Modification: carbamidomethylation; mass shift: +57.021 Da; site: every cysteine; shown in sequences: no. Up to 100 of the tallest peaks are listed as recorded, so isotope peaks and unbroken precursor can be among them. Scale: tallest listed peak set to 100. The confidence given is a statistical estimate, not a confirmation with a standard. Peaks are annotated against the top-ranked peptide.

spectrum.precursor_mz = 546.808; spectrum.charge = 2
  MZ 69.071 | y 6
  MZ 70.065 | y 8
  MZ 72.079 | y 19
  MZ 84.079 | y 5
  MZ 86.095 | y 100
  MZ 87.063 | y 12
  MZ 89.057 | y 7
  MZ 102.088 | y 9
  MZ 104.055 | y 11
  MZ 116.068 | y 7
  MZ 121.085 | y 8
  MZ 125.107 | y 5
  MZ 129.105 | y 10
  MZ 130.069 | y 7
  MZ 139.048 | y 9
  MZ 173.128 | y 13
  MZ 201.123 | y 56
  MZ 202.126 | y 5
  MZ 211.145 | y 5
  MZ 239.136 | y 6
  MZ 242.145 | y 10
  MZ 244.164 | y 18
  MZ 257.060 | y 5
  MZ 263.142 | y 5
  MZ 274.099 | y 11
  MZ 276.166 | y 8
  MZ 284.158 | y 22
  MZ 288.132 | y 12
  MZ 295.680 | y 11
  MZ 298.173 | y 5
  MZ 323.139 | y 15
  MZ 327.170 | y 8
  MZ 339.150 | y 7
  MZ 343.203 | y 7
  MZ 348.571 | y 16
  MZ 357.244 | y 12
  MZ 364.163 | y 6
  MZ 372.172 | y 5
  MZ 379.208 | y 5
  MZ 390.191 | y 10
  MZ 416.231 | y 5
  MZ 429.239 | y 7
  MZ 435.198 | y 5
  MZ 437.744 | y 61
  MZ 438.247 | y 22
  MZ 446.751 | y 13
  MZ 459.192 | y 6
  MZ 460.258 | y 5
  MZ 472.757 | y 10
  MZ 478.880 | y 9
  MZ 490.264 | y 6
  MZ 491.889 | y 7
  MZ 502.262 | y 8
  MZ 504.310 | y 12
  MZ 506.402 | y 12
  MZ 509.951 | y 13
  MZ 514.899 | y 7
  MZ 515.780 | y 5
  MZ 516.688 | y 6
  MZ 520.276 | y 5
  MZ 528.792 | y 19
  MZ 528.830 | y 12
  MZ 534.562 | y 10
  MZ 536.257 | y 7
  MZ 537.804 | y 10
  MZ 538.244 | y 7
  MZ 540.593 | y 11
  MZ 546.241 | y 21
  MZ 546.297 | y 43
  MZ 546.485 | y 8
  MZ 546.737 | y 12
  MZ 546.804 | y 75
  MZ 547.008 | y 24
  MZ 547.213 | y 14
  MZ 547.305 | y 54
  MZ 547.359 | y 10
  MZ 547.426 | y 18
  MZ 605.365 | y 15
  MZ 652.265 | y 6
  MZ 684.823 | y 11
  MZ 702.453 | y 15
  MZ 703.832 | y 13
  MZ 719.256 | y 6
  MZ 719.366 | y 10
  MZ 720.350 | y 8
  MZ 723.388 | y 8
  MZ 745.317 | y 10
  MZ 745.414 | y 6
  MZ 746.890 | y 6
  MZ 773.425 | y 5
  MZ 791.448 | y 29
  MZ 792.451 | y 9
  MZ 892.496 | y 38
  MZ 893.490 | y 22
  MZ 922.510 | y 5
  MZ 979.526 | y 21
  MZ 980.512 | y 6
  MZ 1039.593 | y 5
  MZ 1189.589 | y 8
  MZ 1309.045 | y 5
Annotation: 244.164 is y2, 357.244 is y3, 504.310 is y4, 605.365 is y5, 791.448 is y6, 892.496 is y7, 446.751 is y7^2, 979.526 is y8, 490.264 is y8^2, 201.123 is b2, 773.425 is y6-18, 437.744 is y7-18^2, 284.158 is b3-18, 173.128 is a2, 537.804 is precursor-18^2, 546.804 is precursor^2, 211.145 is LP internal, 288.132 is TW internal, 70.065 is Imm-P, 86.095 is Imm-L/I, 202.126 is b2 13C, 438.247 is y7-18^2 13C, 547.305 is precursor^2 13C, 792.451 is y6 13C
Rank 1: ISTWTFLPK (prob. 99%)
Modified residues: none; Share of listed intensity explained: 46%; Source protein: procollagen-proline 4-dioxygenase (L484_011286, W9SGN4); Order taken from the database: P8-K9

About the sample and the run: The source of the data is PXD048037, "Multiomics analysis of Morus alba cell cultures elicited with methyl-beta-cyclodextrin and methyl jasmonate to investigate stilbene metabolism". The sample was taken from Morus alba. Sample conditions: material: suspension culture cells; extract: total protein, phenol extraction, tryptic digest; time: 72 h. enzyme=trypsin. Acquisition: CID on 6550 iFunnel Q-TOF LC/MS.